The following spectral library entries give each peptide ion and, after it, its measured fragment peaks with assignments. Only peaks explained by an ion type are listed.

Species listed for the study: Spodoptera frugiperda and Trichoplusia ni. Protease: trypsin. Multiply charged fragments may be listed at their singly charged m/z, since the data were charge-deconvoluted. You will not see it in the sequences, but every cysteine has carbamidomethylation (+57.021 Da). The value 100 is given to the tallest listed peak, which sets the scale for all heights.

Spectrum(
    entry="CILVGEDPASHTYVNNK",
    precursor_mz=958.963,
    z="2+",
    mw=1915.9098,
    moz=[110.071, 129.102, 130.086, 133.043, 147.113, 169.097, 185.165, 213.160, 227.176, 244.129, 246.127, 261.156, 274.122, 302.098, 358.171, 359.211, 369.194, 375.200, 387.206, 401.167, 458.277, 474.267, 486.279, 494.234, 637.332, 657.303, 738.375, 875.435, 962.467, 1112.538, 1130.559, 1245.589, 1413.636, 1414.622, 1431.648, 1530.715],
    rel=[3, 6, 2, 6, 2, 2, 6, 5, 2, 2, 89, 6, 100, 2, 2, 4, 3, 9, 52, 2, 2, 4, 3, 2, 6, 4, 11, 6, 6, 13, 43, 5, 2, 6, 25, 8],
    annotation=["immonium H", "y1-18", "y1-17", "a1", "y1", "PA internal", "LV-28 internal", "LV internal", "IL internal", "y2-17", "a2", "y2", "b2", "GED internal", "y3-17", "a3", "b3-18", "y3", "b3", "VGED internal", "a4", "y4", "b4", "PASHT internal", "y5", "PASHTY internal", "y6", "y7", "y8", "y10-18", "y10", "y11", "y13-18", "y13-17", "y13", "y14"]
)
Estimated confidence: near certain

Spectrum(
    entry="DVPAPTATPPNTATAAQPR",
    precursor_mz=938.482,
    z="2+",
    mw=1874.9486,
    moz=[141.102, 169.097, 171.113, 175.119, 181.097, 187.108, 199.108, 215.103, 252.134, 255.145, 266.150, 270.145, 272.172, 309.156, 312.155, 367.198, 371.193, 383.191, 400.230, 438.235, 471.269, 539.283, 542.305, 643.352, 714.387, 815.437, 929.478, 1026.533, 1106.563, 1123.586, 1206.620, 1224.633, 1295.671, 1396.718, 1475.759, 1493.770, 1564.807, 1643.853],
    rel=[6, 13, 3, 1, 4, 4, 6, 3, 8, 1, 1, 7, 4, 1, 7, 3, 9, 2, 1, 3, 1, 5, 2, 2, 2, 2, 1, 11, 4, 100, 1, 13, 5, 3, 6, 17, 2, 1],
    annotation=["PA-28 internal", "PA internal", "PT-28 internal", "y1", "PT-18 internal", "a2", "PT internal", "b2", "APT-18 internal", "y2-17", "PAP internal", "APT internal", "y2", "PPN internal", "b3", "PAPT internal", "PTAT internal", "b4", "y3", "PAPTA internal", "y4", "PAPTAT internal", "y5", "y6", "y7", "y8", "y9", "y10", "y11-17", "y11", "y12-18", "y12", "y13", "y14", "y15-18", "y15", "y16", "y17-18"]
)
Estimated confidence: near certain

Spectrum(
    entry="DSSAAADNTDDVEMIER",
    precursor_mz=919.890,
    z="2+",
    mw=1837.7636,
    moz=[272.088, 290.098, 304.161, 329.145, 343.124, 361.134, 414.162, 417.246, 432.171, 485.198, 503.205, 548.286, 677.328, 776.398, 891.423, 1006.451, 1107.504, 1204.522, 1221.542, 1336.568, 1390.591, 1407.606, 1478.649],
    rel=[70, 15, 30, 10, 65, 20, 15, 21, 22, 9, 6, 39, 40, 56, 52, 40, 25, 20, 64, 92, 11, 100, 47],
    annotation=["b3-18", "b3", "y2", "AAAD internal", "b4-18", "b4", "b5-18", "y3", "b5", "b6-18", "b6", "y4", "y5", "y6", "y7", "y8", "y9", "y10-17", "y10", "y11", "y12-17", "y12", "y13"]
)
Estimated confidence: near certain

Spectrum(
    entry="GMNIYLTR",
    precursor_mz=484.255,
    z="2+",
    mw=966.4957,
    moz=[136.076, 158.092, 161.074, 175.119, 189.069, 259.140, 276.167, 303.112, 360.191, 372.224, 378.202, 389.251, 391.198, 552.314, 665.398, 762.415, 779.440],
    rel=[97, 8, 56, 43, 32, 19, 15, 25, 6, 6, 34, 34, 6, 100, 28, 18, 59],
    annotation=["immonium Y", "y1-17", "a2", "y1", "b2", "y2-17", "y2", "b3", "YLT-18 internal", "y3-17", "YLT internal", "y3", "NIY internal", "y4", "y5", "y6-17", "y6"]
)
Estimated confidence: near certain

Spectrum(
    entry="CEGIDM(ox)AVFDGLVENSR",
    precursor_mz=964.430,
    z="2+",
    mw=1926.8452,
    moz=[120.081, 143.118, 171.112, 175.119, 201.123, 219.080, 229.118, 262.153, 263.070, 286.140, 318.150, 334.106, 376.153, 376.195, 433.175, 505.237, 604.304, 774.411, 889.442, 1019.482, 1036.507, 1135.572, 1206.616],
    rel=[23, 11, 4, 19, 4, 8, 3, 7, 26, 14, 3, 17, 5, 19, 9, 29, 21, 59, 27, 7, 100, 37, 31],
    annotation=["immonium F", "GI-28 internal", "GI internal", "y1", "ID-28 internal", "M(ox)A internal", "ID internal", "y2", "DM(ox) internal", "GID internal", "M(ox)AV internal", "DM(ox)A internal", "IDM(ox) internal", "y3", "GIDM(ox) internal", "y4", "y5", "y7", "y8", "y9-17", "y9", "y10", "y11"]
)
Estimated confidence: near certain

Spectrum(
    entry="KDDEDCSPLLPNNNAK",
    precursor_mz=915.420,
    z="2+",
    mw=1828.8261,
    moz=[129.102, 130.086, 147.113, 183.149, 211.144, 212.103, 218.150, 226.119, 229.093, 244.129, 298.176, 315.166, 324.228, 326.145, 332.193, 341.147, 342.132, 359.156, 360.103, 429.209, 440.188, 446.236, 488.199, 511.224, 543.253, 560.279, 585.210, 603.224, 640.304, 657.331, 745.239, 753.392, 763.256, 770.416, 822.292, 832.275, 850.286, 963.527, 980.552, 1032.430, 1042.407, 1060.424, 1067.586, 1145.515, 1155.499, 1173.508, 1227.616, 1342.642, 1829.835],
    rel=[18, 5, 8, 2, 3, 6, 7, 4, 3, 6, 3, 3, 2, 7, 8, 3, 2, 8, 3, 6, 11, 8, 5, 13, 4, 6, 5, 12, 27, 100, 2, 4, 3, 14, 2, 4, 10, 4, 21, 4, 3, 13, 6, 8, 6, 31, 5, 2, 12],
    annotation=["y1-18", "y1-17", "y1", "PL-28 internal", "PL internal", "PN internal", "y2", "b2-18", "NN internal", "b2", "SPL internal", "y3-17", "PLL internal", "PNN internal", "y3", "b3-18", "b3-17", "b3", "DDE internal", "y4-17", "PNNN internal", "y4", "b4", "PNNNA internal", "y5-17", "y5", "b5-18", "b5", "y6-17", "y6", "b6-18", "y7-17", "b6", "y7", "a7", "b7-18", "b7", "y9-17", "y9", "a9", "b9-18", "b9", "y10", "a10", "b10-18", "b10", "y11", "y12", "parent"]
)
Estimated confidence: near certain